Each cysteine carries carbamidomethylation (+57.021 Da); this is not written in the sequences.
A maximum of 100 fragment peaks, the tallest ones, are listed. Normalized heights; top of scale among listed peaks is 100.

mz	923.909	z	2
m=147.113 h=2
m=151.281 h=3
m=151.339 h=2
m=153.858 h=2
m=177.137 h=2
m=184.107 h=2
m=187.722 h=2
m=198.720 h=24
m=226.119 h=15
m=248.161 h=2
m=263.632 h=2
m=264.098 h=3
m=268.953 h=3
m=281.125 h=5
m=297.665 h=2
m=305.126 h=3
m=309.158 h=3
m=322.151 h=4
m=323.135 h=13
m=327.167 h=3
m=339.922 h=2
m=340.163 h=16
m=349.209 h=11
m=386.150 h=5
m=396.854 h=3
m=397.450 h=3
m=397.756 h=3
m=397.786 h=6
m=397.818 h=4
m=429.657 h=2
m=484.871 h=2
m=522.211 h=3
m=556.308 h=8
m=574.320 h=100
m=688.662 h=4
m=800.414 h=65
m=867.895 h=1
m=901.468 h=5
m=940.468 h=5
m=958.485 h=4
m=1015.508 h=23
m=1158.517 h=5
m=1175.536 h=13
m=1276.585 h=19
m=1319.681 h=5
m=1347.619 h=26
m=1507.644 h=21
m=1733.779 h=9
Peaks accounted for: 147.113: y1; 184.107: a2; 226.119: int PQ; 248.161: y2; 309.158: int PQT-H2O; 322.151: b3-H2O; 323.135: b3-NH3; 327.167: int PQT; 340.163: b3; 349.209: y3; 386.150: int PQC; 556.308: y5-H2O; 574.320: y5; 800.414: y7; 901.468: y8; 940.468: y9-H2O; 958.485: y9; 1015.508: y10; 1158.517: y11-NH3; 1175.536: y11; 1276.585: y12; 1347.619: y13; 1507.644: y14
ID: NPQCATCGGTPEPQTTK [99%]
Molecular formula: C73H119N23O29S2 | Theoretical neutral mass: 1845.7985 Da | From protein: Methionine--tRNA ligase (metG, A0A0B7GWC0)

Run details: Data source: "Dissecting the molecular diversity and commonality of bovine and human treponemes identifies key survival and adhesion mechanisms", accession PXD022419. Conditions of this sample: organism: Treponema phagedenis; material: cell pellet. Digestion of the proteins employed trypsin. Instrument for these spectra: Q Exactive.